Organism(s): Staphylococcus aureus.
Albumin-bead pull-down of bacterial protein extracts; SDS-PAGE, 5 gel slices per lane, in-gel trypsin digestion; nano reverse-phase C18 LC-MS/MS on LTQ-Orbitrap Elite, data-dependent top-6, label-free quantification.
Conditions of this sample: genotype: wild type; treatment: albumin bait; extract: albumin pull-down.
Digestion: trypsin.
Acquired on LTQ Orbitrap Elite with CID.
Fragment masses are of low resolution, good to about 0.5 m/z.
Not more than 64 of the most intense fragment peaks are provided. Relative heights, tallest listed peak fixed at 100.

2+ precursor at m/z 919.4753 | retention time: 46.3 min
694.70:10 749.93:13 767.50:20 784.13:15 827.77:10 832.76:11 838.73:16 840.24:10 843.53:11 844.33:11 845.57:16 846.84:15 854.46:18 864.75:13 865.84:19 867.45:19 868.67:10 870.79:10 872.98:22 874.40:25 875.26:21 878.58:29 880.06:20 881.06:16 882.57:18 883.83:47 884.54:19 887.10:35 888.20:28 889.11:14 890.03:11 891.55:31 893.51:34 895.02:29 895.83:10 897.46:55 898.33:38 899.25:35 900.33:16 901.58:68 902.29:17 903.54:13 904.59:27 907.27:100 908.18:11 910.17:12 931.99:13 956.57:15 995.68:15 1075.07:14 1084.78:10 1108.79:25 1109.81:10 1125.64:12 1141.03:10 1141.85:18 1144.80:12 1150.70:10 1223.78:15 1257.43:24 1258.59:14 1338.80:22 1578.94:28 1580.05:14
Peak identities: y6 (767.50); y7 +D (882.57); y8 +I (995.68); y9 +L (1108.79); y10 +D (1223.78); y11 +D (1338.80); y13 2+ +EV (784.13); b8 (843.53); b9 +I (956.57); b14 (1578.94); y9 M+1 (1109.81); b14 M+1 (1580.05)
Best candidate: TGIEVDDLIDYTKDIK
Confidence: confident, 99%
Alternative assignments: -
Modified residues: none | Formula: C81H132N18O30 | Calculated monoisotopic mass: 1836.9357 Da | Error: +0.2 ppm | Intensity explained: 16% | Bond coverage: 8 of 15 | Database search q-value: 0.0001 | Measured neutral mass: 1836.936 Da | Order not shown by the fragments: T1-I3, E4-V5, Y11-D14, I15-K16